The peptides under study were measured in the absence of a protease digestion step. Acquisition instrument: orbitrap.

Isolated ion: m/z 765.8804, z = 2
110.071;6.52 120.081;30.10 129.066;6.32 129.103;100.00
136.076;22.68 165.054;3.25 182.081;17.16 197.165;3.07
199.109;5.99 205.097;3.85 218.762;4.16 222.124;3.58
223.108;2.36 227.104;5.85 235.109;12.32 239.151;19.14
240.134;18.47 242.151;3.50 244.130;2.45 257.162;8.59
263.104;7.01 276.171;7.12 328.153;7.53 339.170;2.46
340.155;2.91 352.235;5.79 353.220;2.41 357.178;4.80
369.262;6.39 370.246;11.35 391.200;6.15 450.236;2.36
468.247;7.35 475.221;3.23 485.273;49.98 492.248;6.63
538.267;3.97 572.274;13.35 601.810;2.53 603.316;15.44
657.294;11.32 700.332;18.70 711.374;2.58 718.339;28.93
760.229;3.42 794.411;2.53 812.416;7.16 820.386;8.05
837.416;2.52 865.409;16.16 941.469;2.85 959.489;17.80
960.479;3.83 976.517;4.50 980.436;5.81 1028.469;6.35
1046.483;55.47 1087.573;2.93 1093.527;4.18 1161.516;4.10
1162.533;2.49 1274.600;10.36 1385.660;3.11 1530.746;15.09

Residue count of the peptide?
Number of residues: 12.

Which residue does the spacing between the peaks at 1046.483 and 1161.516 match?
The peaks are 115.033 apart, matching aspartate (D) with residue mass 115.027.

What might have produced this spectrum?
KQIDPETFKDFY (0.99)

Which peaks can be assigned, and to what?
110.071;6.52[?] 120.081;30.10[immonium F] 129.066;6.32[?] 129.103;100.00[?]
136.076;22.68[immonium Y] 165.054;3.25[?] 182.081;17.16[y1] 197.165;3.07[?]
199.109;5.99[int. PE-CO] 205.097;3.85[?] 218.762;4.16[?] 222.124;3.58[?]
223.108;2.36[?] 227.104;5.85[int. PE] 235.109;12.32[int. DF-CO] 239.151;19.14[b2-H2O]
240.134;18.47[b2-NH3] 242.151;3.50[int. QI] 244.130;2.45[int. KD] 257.162;8.59[b2]
263.104;7.01[int. DF] 276.171;7.12[int. FK] 328.153;7.53[int. PET] 339.170;2.46[?]
340.155;2.91[?] 352.235;5.79[b3-H2O] 353.220;2.41[b3-NH3] 357.178;4.80[int. QID]
369.262;6.39[?] 370.246;11.35[b3] 391.200;6.15[int. FKD] 450.236;2.36[?]
468.247;7.35[b4-NH3] 475.221;3.23[y7++] 485.273;49.98[b4] 492.248;6.63[int. TFKD]
538.267;3.97[int. FKDF] 572.274;13.35[y4] 601.810;2.53[b10++] 603.316;15.44[int. PETFK]
657.294;11.32[?] 700.332;18.70[?] 711.374;2.58[b6] 718.339;28.93[int. PETFKD]
760.229;3.42[?] 794.411;2.53[b7-H2O] 812.416;7.16[b7] 820.386;8.05[y6]
837.416;2.52[?] 865.409;16.16[?] 941.469;2.85[b8-H2O] 959.489;17.80[b8]
960.479;3.83[?] 976.517;4.50[?] 980.436;5.81[?] 1028.469;6.35[y8-H2O]
1046.483;55.47[y8] 1087.573;2.93[b9] 1093.527;4.18[?] 1161.516;4.10[y9]
1162.533;2.49[?] 1274.600;10.36[y10] 1385.660;3.11[?] 1530.746;15.09[precursor]